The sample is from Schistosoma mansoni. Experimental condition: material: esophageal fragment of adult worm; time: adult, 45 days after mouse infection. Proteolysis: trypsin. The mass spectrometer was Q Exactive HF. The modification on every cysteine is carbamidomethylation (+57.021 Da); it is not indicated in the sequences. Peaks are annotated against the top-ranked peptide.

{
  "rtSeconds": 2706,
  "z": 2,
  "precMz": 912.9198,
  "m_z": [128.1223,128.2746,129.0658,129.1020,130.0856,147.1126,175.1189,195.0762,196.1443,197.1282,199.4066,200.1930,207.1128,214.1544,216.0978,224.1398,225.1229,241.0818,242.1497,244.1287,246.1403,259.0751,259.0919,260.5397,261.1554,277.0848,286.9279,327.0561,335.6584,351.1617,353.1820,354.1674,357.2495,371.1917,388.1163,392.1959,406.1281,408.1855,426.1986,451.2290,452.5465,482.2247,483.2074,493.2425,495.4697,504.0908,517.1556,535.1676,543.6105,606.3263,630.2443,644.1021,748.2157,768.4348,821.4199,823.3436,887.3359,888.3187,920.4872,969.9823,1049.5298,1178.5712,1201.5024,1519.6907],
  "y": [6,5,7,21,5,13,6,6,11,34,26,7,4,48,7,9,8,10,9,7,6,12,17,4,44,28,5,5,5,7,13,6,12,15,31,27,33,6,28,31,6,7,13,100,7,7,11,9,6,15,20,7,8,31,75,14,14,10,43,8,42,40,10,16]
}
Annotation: 147.1126: y1+ +K, 261.1554: y2+ +N, 392.1959: y3+ +M, 493.2425: y4+ +T, 606.3263: y5+ +I, 821.4199: y7+ +SQ, 920.4872: y8+ +V, 1049.5298: y9+ +E, 1178.5712: y10+ +E, 242.1497: b2+ +QL, 371.1917: b3+ +E, 129.1020: y1-H2O+, 130.0856: y1-NH3+, 244.1287: y2-NH3+, 1519.6907: y13-CH4SO+, 224.1398: b2-H2O+, 225.1229: b2-NH3+, 353.1820: b3-H2O+, 354.1674: b3-NH3+, 482.2247: b4-H2O+, 483.2074: b4-NH3+, 630.2443: b5-NH3+, 887.3359: b7-H2O+, 1201.5024: b10-H2O+, 214.1544: a2+, 216.0978: internal-SQ, 241.0818: internal-EE-H2O, 259.0751: internal-EM[+15.9949]-H2O, 259.0919: internal-EE, 277.0848: internal-EM[+15.9949], 388.1163: internal-EEM[+15.9949]-H2O, 406.1281: internal-EEM[+15.9949], 535.1676: internal-EEM[+15.9949]E
Top hit: QLEEM[+15.9949]EEVSQITMNK
Confidence: 0.99
Calculated monoisotopic mass: 1823.8281 Da
Error: -1.7 ppm
Share of listed intensity explained: 69%
Bond coverage: 11 of 14
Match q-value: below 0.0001